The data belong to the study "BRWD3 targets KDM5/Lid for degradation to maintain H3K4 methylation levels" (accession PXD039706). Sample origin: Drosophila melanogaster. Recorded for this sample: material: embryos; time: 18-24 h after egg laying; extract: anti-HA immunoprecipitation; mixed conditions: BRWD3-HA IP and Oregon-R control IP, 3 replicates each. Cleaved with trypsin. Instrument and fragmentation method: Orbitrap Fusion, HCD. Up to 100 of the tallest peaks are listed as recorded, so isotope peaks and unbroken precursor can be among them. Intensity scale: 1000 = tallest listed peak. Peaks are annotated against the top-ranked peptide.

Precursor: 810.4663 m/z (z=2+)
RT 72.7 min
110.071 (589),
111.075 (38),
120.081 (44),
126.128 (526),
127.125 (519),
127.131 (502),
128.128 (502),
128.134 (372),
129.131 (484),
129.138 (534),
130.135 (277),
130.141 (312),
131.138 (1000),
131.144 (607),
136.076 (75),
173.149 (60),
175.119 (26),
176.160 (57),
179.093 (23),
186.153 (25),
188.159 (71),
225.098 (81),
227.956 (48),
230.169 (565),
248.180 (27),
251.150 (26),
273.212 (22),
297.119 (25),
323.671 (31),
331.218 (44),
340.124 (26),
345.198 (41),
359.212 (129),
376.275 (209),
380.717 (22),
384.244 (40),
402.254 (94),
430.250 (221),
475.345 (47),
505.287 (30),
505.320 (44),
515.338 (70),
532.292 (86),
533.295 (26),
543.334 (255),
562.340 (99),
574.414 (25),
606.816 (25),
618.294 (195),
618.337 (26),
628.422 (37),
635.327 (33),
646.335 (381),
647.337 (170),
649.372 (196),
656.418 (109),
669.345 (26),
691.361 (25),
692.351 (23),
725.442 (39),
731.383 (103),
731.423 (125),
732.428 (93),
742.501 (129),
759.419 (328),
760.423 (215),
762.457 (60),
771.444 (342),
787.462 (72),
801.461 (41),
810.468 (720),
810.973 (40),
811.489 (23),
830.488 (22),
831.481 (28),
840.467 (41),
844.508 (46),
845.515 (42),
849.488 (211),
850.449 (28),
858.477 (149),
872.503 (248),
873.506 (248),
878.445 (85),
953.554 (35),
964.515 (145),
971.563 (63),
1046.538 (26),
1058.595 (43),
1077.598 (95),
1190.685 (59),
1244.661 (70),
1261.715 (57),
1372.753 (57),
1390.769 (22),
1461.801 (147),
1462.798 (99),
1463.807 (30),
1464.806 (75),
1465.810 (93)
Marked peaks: 126.128 -> reporter ion; 127.125 -> reporter ion; 127.131 -> reporter ion; 128.128 -> reporter ion; 128.134 -> reporter ion; 129.131 -> reporter ion; 129.138 -> reporter ion; 130.135 -> reporter ion; 130.141 -> reporter ion; 131.138 -> reporter ion; 131.144 -> reporter ion; 230.169 -> intact tag; 331.218 -> a1; 359.212 -> b1; 376.275 -> y1; 402.254 -> a2; 430.250 -> b2; 505.320 -> y2; 515.338 -> a3; 543.334 -> b3; 562.340 -> y3; 628.422 -> a4; 649.372 -> y4; 656.418 -> b4; 762.457 -> y5; 771.444 -> b5; 801.461 -> p-H2O++; 810.468 -> p++; 810.973 -> p++ iso1; 831.481 -> y6-H2O; 840.467 -> b6-H2O; 849.488 -> y6; 858.477 -> b6; 953.554 -> b7-H2O; 964.515 -> y7; 971.563 -> b7; 1058.595 -> b8; 1077.598 -> y8; 1190.685 -> y9; 1244.661 -> b10; 1261.715 -> y10
Best match: [TMT6plex]-T[Formyl]ALLDSLSGEK[TMT6plex]
How sure: 0.90
Formula: C65[13C]8H124N14[15N]2O24
Monoisotopic mass: 1618.9183 Da
Precursor mass error: -0.2 ppm
Matched intensity: 67%
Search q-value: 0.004
Neutral mass: 1618.918 Da
Residues the ladder does not order: none